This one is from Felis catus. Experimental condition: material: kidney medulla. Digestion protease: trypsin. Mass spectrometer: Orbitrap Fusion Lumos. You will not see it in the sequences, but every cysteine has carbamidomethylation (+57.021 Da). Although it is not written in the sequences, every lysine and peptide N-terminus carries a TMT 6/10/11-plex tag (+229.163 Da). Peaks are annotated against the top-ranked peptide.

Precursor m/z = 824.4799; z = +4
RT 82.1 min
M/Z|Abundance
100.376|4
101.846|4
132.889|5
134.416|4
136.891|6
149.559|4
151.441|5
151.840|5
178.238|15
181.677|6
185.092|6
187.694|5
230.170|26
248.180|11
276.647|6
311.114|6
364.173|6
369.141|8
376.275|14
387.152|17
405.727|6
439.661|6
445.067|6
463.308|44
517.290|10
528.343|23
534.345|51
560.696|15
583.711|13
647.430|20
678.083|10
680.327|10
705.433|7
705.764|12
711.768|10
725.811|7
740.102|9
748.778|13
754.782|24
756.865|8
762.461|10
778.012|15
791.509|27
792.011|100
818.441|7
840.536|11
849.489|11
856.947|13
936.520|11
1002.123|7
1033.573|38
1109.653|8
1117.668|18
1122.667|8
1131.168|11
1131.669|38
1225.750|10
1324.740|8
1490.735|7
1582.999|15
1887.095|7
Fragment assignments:
376.28	y1 +K
463.31	y2 +S
534.35	y3 +A
647.43	y4 +L
762.46	y5 +D
849.49	y6 +S
936.52	y7 +S
1033.57	y8 +P
517.29	y8 2+
856.95	y15 2+
1225.75	b7
792.01	b8 2+ +K
528.34	b8 3+
840.54	b9 2+ +P
560.70	b9 3+
678.08	b13 3+
711.77	b14 3+ +T
1131.67	b15 2+ +E
754.78	b15 3+
1324.74	b19 2+
1122.67	b15-H2O 2+
185.09	int PS
387.15	int PSSD
230.17	whole tag
ID: EKGPELLKPPPASTEPSSDLASK [near certain]
Mods: only the fixed ones
Molecular formula: C136[13C]16H252N30[15N]4O45
Cleavages seen: 13 of 22
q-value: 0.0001
Measured neutral mass: 3293.890 Da